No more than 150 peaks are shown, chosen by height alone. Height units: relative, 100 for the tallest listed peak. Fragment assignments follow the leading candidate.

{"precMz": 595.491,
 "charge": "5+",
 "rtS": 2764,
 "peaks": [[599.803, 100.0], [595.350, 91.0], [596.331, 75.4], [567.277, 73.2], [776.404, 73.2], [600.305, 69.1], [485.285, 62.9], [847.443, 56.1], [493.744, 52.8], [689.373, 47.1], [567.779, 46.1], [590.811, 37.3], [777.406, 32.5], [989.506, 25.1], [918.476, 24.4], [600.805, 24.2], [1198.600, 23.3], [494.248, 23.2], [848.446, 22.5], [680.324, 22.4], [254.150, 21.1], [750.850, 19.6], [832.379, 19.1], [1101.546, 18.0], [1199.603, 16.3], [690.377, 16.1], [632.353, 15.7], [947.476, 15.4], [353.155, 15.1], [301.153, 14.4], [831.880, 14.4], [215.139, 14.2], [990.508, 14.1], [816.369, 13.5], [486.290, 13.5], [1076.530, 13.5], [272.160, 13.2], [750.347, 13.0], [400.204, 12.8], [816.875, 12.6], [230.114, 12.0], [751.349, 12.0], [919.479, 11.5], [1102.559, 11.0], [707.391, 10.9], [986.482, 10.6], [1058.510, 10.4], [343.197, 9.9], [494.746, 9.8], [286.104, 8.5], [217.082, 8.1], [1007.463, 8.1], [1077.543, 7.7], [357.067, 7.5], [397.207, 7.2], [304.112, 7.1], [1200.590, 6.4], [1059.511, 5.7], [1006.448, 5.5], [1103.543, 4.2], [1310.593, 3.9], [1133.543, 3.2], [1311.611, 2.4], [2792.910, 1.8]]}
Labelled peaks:
- y3 +SYK, 397.207
- y7, 947.476
- y9 +PG, 1101.546
- y10 +P, 1198.600
- y10²⁺, 599.803
- y10³⁺, 400.204
- b4, 353.155
- b10, 986.482
- b10²⁺, 493.744
- b11 +F, 1133.543
- b11²⁺, 567.277
- b13²⁺ +PE, 680.324
- b16²⁺ +SSE, 831.880
- internal ESS-H2O, 286.104
- internal ESS, 304.112
- b10²⁺+i, 494.248
- b10²⁺+2i, 494.746
- b11²⁺+i, 567.779
- y10²⁺+i, 600.305
- y10²⁺+2i, 600.805
- b16²⁺+i, 832.379
- y10+i, 1199.603
Possible identities:
* HGGTPARPPDFPESSEIPPGHIYHSYK (confidence 0.90)
Mods: none
Chemical formula: C135H193N37O40
Explained intensity: 40%
Cleavages seen: 9 of 26
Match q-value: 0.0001
Protein match: Chromatin remodeling regulator CECR2 (Cecr2, E9Q2Z1)
Precursor neutral mass: 2972.419 Da

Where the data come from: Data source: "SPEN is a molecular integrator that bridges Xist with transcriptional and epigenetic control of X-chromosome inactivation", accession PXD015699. Species sampled: Mus musculus. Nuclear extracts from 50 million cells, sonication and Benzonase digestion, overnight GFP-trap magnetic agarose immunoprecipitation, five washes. Experimental condition: material: nuclear extract; extract: GFP-trap immunoprecipitate. Enzyme used for proteolysis: trypsin. Fragment spectra were generated by HCD and measured on Q Exactive HF-X.